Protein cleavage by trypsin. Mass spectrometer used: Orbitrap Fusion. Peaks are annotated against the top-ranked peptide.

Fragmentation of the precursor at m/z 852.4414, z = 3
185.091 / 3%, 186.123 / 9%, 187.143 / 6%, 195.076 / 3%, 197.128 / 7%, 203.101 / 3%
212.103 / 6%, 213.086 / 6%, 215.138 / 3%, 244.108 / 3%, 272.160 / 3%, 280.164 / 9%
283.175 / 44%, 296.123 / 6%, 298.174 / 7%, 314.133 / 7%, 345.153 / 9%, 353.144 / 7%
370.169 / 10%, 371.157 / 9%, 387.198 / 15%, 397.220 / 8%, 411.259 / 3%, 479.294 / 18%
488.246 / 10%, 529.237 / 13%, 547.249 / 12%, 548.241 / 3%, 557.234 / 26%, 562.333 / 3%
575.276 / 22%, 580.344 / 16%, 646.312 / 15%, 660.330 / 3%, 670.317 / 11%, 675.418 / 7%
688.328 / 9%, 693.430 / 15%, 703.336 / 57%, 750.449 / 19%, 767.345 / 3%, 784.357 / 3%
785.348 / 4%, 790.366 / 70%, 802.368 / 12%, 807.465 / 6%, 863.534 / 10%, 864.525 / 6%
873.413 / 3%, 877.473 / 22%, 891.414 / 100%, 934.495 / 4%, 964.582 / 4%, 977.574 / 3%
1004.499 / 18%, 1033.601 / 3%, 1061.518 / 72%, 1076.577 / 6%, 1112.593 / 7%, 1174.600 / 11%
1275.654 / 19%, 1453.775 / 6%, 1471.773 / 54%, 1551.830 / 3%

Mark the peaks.
387.198 [y3], 488.246 [y4], 575.276 [y5], 646.312 [y6], 703.336 [y7], 790.366 [y8], 891.414 [y9], 1004.499 [y10], 1061.518 [y11], 1174.600 [y12], 1275.654 [y13], 1471.773 [y15], 877.473 [y18²⁺], 934.495 [y19²⁺], 1112.593 [y22²⁺], 688.328 [b6], 802.368 [b7], 370.169 [y3-NH3], 213.086 [b2-H2O], 314.133 [b3-H2O], 371.157 [b4-H2O], 557.234 [b5-H2O], 670.317 [b6-H2O], 784.357 [b7-H2O], 785.348 [b7-NH3], 203.101 [a2], 660.330 [a6], 186.123 [internal GK], 187.143 [internal TI-CO], 197.128 [internal PV], 212.103 [internal NP], 215.138 [internal TI], 244.108 [internal GW], 272.160 [internal TIG], 280.164 [internal PVT-H2O], 283.175 [internal PGK], 298.174 [internal PVT], 345.153 [internal TGW], 397.220 [internal NPGK], 411.259 [internal PVTI], 479.294 [internal PGKPV], 580.344 [internal PGKPVT]

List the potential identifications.
ETTGWLNPGKPVTIGITSGASTPDR
Match confidence: near certain, 99%

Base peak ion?
m/z: 891.414 | Ion: y9 | Description: the last 9 residues (TSGASTPDR), charge 1+

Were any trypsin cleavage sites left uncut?
Count: 0.